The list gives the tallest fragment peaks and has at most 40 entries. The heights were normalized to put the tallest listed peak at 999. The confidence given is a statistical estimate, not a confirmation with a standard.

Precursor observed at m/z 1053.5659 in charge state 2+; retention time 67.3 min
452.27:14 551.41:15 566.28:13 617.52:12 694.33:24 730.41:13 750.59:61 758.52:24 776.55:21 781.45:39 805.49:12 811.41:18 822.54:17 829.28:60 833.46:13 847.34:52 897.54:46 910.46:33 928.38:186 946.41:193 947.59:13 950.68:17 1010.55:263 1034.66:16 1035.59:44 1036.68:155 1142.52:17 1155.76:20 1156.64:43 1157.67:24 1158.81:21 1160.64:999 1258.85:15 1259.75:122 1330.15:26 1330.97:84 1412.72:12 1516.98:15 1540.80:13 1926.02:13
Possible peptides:
1) LVTFESVAVPLQQGAEQQR(+6.02)	99%
Modified residues: a heavy SILAC label on R19; Elemental formula: C86[13C]6H150N26O30; Monoisotopic mass: 2105.1212 Da; Share of listed intensity explained: 68%; Bonds covered: 8 of 18; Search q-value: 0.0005; Species: Mus musculus; Residues whose order the peaks leave open: L1-V7, P10-L11, G14-A15, E16-Q18
Marked peaks:
452.27 14 n/a
551.41 15 n/a
566.28 13 y4+
617.52 12 n/a
694.33 24 y6+
730.41 13 n/a
750.59 61 n/a
758.52 24 b7-H2O+
776.55 21 b7+
781.45 39 n/a
805.49 12 n/a
811.41 18 n/a
822.54 17 y7+
829.28 60 b8-H2O+
833.46 13 n/a
847.34 52 b8+
897.54 46 n/a
910.46 33 n/a
928.38 186 b9-H2O+
946.41 193 b9+
947.59 13 b9+ isotope
950.68 17 n/a
1010.55 263 n/a
1034.66 16 n/a
1035.59 44 n/a
1036.68 155 n/a
1142.52 17 n/a
1155.76 20 n/a
1156.64 43 b11+
1157.67 24 b11+ isotope
1158.81 21 n/a
1160.64 999 y10+
1258.85 15 n/a
1259.75 122 y11+
1330.15 26 n/a
1330.97 84 y12+
1412.72 12 n/a
1516.98 15 n/a
1540.80 13 b15+
1926.02 13 b18+

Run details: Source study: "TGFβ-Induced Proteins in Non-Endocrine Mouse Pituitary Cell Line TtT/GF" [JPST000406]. Source species: Mus musculus. The sample: strain: TtT/GF; material: cultured cells; silac mix: vehicle (light) and SB431542 TGFβ receptor I inhibitor (heavy); fraction: fraction 4. Proteins were digested with trypsin. For these measurements the instrument was LTQ Orbitrap. Expect fragment mass errors of up to 0.5 m/z.